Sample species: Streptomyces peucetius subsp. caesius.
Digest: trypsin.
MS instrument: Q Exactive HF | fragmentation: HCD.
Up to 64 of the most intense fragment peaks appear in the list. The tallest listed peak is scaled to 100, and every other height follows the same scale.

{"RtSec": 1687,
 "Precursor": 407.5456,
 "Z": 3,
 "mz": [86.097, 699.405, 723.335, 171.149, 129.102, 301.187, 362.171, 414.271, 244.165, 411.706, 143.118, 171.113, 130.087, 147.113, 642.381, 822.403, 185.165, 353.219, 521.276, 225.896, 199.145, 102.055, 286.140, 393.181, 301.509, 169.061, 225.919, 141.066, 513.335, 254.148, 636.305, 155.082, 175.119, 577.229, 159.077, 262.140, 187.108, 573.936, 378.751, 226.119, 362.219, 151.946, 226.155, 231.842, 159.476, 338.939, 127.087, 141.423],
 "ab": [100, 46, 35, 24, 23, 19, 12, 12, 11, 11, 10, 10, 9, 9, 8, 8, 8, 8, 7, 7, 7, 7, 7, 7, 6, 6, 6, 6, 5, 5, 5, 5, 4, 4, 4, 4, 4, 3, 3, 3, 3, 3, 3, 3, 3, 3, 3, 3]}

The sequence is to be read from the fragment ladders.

Precursor (3+) at m/z 407.5456: neutral mass 1219.615 Da.

Series: y; read from: C-terminus; start: water plus a proton (19.018):
y1 147.113: +128.095 = K
y2 262.140: +115.027 = D
y3 393.181: +131.041 = M
y4 521.276: +128.095 = K
y5 636.305: +115.029 = D
y6 723.335: +87.030 = S
y7 822.403: +99.068 = V
MH+ - last y ion: 398.22 = an unread stretch

These singly charged ions give only part of the sequence: (398.22 Da)VSDKMDK.

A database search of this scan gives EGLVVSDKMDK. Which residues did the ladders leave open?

- EGLV: calculated 398.217, observed 398.22
Peptide mass: 1219.612 Da (calculated).

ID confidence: 0.99
Peaks accounted for: 86.10: immonium L/I, 102.06: a(1), 129.10: y(1)-H2O, 130.09: y(1)-NH3, 143.12: internal-GL-CO, 147.11: y(1), 159.08: a(2), 169.06: b(2)-H2O, 171.11: internal-GL, 171.15: internal-VV-CO, 187.11: internal-VS, 199.15: internal-VV, 262.14: y(2), 362.17: y(6)²⁺, 393.18: y(3), 411.71: y(7)²⁺, 521.28: y(4), 636.31: y(5), 723.34: y(6), 822.40: y(7)